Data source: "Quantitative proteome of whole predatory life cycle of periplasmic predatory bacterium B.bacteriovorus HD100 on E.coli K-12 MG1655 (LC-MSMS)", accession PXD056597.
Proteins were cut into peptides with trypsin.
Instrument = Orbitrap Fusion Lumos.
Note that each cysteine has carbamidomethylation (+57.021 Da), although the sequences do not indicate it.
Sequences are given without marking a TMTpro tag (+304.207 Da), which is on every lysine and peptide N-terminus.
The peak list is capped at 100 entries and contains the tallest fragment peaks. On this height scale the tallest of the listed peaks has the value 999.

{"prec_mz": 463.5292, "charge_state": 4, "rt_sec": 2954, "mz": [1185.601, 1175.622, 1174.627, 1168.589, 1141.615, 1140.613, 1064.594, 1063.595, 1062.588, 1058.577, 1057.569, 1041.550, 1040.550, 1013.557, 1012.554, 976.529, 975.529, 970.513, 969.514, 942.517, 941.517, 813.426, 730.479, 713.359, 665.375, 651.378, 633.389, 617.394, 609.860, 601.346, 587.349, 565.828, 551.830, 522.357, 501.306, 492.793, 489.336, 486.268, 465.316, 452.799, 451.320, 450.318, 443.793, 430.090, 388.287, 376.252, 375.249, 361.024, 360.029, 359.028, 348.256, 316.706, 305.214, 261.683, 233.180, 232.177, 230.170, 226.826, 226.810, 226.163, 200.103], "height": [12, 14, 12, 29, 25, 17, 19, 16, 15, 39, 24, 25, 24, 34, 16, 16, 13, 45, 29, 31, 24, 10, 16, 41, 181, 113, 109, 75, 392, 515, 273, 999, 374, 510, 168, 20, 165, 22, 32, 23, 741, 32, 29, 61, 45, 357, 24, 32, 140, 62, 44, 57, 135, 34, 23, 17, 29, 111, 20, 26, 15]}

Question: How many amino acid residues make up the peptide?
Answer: Its length is 11 residues.

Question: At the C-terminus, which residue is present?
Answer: Lysine, K.

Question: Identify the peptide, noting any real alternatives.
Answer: AIQIRDEAQAK (99%)

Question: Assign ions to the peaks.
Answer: 451.320: y(1); 226.163: y(1)^2; 522.357: y(2); 261.683: y(2)^2; 376.252: b(1); 489.336: b(2); 617.394: b(3); 730.479: b(4); 443.793: b(5)^2; 501.306: b(6)^2; 565.828: b(7)^2; 601.346: b(8)^2; 665.375: b(9)^2; 633.389: y(3)-NH3; 492.793: b(6)-NH3^2; 348.256: a(1); 200.103: int. AQ; 305.214: cleaved tag

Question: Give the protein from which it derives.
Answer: Uncharacterized protein (Bd2697, Q6MJS2), residues 140 to 150.

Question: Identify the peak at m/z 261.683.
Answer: You are looking at y(2)^2 at m/z 261.683, which corresponds to the last 2 residues (AK), charge 2+.

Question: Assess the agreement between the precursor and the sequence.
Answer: From the calculated m/z, 463.5290, an error of +0.3 ppm follows.